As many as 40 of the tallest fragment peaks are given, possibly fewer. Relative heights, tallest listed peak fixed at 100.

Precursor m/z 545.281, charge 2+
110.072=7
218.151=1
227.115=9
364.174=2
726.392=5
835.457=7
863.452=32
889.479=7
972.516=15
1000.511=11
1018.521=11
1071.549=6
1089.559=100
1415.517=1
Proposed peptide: AEQRLQHHA
How sure: 99%
Modifications: none | Monoisotopic mass: 1088.5475 Da | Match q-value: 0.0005 | Protein match: Triple functional domain protein (TRIO, O75962) | Location: 824-832 | Organism: Homo sapiens | Neutral mass: 1088.547 Da | Stretches of unproven order: Q3-Q6
Matched peaks:
110.072=7 [imm. H]
218.151=1 [unassigned]
227.115=9 [y2]
364.174=2 [y3]
726.392=5 [b6]
835.457=7 [a7]
863.452=32 [b7]
889.479=7 [y7]
972.516=15 [a8]
1000.511=11 [b8]
1018.521=11 [y8]
1071.549=6 [unassigned]
1089.559=100 [parent]
1415.517=1 [unassigned]

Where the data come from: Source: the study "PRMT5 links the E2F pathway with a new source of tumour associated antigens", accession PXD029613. Taxonomy: Homo sapiens. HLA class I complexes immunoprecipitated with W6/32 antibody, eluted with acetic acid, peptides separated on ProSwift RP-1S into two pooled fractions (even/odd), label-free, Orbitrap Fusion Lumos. The peptides were analyzed without enzymatic digestion. The instrument used was Orbitrap Fusion Lumos.